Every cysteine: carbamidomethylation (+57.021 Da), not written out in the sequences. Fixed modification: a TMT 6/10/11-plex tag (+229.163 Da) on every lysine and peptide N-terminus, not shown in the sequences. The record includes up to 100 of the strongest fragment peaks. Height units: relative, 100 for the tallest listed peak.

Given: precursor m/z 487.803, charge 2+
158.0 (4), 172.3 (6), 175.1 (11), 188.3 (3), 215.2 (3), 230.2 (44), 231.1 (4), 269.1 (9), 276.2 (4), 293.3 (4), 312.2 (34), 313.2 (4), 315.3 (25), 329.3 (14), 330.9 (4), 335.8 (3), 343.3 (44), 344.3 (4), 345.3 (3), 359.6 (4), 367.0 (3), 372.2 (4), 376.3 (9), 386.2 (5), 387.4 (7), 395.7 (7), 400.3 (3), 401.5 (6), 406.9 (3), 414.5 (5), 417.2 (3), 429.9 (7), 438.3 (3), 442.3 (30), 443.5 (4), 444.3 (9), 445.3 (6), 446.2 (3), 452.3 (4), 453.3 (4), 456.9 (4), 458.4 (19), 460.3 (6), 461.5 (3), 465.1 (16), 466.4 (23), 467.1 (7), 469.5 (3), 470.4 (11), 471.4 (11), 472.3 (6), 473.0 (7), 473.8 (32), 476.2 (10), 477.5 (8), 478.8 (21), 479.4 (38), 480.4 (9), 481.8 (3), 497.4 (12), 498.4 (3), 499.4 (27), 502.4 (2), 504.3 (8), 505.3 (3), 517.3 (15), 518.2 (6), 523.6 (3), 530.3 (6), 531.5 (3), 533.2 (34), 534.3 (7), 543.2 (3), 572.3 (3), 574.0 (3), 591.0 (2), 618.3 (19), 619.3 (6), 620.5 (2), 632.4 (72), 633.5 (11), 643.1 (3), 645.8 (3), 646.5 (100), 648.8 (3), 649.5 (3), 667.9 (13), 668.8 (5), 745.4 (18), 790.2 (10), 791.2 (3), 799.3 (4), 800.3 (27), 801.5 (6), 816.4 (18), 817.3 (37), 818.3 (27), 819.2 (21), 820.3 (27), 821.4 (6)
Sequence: LVGFPGR
Confidence: 80%
Close rivals: IVGFPGR, probability 15%
The sequence fits with Ile and with Leu.
Neutral mass: 973.591 Da
Peak annotations (best match): y1 at 175.1, a1 at 315.3, y3 at 329.3, b1 at 343.3, b2 at 442.3, b2 M+1 at 443.5, y4 at 476.2, p-18(2+) at 478.8, b3 at 499.4, y5 at 533.2, y5 M+1 at 534.3, y6 at 632.4, y6 M+1 at 633.5, b4 at 646.5, b6 at 800.3, b6 M+1 at 801.5

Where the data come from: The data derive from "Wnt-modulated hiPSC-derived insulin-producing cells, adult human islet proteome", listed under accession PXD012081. Organism(s): Homo sapiens. Recorded for this sample: run type: fraction series; material: hiPSC-derived pancreatic endocrine cells and adult pancreatic islets (mixed in TMT pool); extract: basic pH reversed-phase peptide fraction. The protein sample was treated with trypsin for digestion. Fragmentation: CID; instrument: Orbitrap Fusion. Fragment tolerance: 0.5 m/z.